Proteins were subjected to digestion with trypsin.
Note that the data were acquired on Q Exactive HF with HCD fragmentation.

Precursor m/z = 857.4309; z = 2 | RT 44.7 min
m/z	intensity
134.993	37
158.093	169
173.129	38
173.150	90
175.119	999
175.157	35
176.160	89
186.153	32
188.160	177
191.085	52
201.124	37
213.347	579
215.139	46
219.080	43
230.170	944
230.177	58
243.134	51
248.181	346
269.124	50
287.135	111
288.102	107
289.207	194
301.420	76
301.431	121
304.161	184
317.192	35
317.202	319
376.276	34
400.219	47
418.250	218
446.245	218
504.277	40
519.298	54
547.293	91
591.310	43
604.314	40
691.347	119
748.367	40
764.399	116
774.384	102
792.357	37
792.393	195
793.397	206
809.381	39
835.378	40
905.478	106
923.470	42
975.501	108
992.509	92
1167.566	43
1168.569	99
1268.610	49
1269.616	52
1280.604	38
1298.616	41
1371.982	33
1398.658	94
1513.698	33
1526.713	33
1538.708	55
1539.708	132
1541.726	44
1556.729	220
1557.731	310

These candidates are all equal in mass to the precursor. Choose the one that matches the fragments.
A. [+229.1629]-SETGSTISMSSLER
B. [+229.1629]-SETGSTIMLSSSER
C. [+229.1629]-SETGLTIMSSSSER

Option A, [+229.1629]-SETGSTISMSSLER.

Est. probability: 0.99
Fragment assignments: 175.12 is y1; 230.17 is intact tag; 317.20 is b1; 418.25 is a2; 446.25 is b2; 792.39 is b6; 289.21 is a1; 304.16 is y2; 158.09 is y1-17; 691.35 is b5; 764.40 is a6; 287.14 is y2-17; 905.48 is b7; 774.38 is b6-18; 992.51 is b8; 547.29 is b3; 519.30 is a3; 1269.62 is y12 iso1; 191.09 is int(SM-28); 243.13 is int(LE); 1268.61 is y12; 400.22 is y3-17; 215.14 is int(TI); 591.31 is y5; 219.08 is int(SM); 1167.57 is y11; 604.31 is b4; 504.28 is y4; 809.38 is y7; 173.13 is int(IS-28); 792.36 is y7-17; 201.12 is int(IS)